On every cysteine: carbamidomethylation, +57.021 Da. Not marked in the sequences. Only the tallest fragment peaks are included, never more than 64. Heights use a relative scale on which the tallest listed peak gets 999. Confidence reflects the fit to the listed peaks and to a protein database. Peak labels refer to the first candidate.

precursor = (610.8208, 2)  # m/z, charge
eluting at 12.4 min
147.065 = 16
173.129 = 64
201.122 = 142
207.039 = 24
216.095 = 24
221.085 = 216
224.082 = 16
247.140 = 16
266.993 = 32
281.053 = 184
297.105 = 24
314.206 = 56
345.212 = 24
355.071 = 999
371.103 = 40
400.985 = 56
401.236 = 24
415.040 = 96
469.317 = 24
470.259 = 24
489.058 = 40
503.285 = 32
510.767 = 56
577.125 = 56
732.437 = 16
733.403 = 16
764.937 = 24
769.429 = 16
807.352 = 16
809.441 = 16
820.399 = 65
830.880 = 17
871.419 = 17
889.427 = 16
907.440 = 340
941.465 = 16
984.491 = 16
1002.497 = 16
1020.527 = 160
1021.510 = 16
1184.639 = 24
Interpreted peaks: a_2 173.129, b_2 201.122, b_3 314.206, y_3 345.212, b_4 401.236, b_5-H2O 470.259, y_5 503.285, y_10++ 510.767, y_8 820.399, y_9-H2O 889.427, y_9 907.440, y_10-H2O 1002.497, y_10 1020.527
Top hit: SLISSTEGTTPK (prob. 0.90)
PTMs: none
Formula: C51H89N13O21
Monoisotopic mass: 1219.6296 Da
Precursor mass error: -2.1 ppm
Bond coverage: 5 of 11
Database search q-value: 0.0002
Measured neutral mass: 1219.627 Da

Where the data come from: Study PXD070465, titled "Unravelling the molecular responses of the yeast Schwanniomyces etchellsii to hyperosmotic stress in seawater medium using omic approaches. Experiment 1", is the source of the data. Recorded for this sample: organism: Schwanniomyces etchellsii; strain: CECT 11406; material: yeast cells. Digestion enzyme: trypsin. Mass spectrometer: TripleTOF 6600+.